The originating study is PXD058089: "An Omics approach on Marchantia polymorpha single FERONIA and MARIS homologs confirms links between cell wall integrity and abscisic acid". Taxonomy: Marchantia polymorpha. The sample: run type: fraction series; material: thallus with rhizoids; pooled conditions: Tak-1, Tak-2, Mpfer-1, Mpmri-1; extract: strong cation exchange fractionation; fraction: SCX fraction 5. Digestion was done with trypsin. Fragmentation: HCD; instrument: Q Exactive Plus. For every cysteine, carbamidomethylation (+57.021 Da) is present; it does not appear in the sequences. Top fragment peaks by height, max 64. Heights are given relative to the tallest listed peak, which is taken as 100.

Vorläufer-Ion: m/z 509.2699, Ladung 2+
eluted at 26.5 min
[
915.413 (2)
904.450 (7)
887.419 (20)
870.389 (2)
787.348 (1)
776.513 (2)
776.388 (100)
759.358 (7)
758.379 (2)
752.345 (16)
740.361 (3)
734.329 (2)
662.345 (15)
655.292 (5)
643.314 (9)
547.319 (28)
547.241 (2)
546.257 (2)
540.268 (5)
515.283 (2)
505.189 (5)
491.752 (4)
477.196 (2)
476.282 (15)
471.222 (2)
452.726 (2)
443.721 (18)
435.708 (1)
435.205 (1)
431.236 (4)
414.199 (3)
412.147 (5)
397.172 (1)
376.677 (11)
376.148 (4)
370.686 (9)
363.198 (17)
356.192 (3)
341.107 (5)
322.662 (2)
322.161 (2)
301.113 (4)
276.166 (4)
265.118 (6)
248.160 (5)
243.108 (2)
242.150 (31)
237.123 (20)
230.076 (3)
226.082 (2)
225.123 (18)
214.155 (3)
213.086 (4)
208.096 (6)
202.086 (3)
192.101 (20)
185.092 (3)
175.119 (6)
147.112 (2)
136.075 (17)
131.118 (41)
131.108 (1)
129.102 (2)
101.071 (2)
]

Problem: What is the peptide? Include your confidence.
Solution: {"LQNDALSTR": "99%"}

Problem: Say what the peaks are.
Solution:
Imm-Q	101.071
y_1	175.119
a_2	214.155
b_2-NH3	225.123
int ND	230.076
b_2	242.150
int QN	243.108
y_2	276.166
int NDA	301.113
b_3	356.192
y_3	363.198
int NDAL	414.199
y_8-H2O^2	443.721
y_8^2	452.726
b_4	471.222
y_4	476.282
y_5	547.319
y_6	662.345
y_7-H2O	758.379
y_7-NH3	759.358
y_7	776.388
y_8-NH3	887.419
y_8	904.450

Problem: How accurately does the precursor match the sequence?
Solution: From the calculated m/z, 509.2698, an error of +0.2 ppm follows.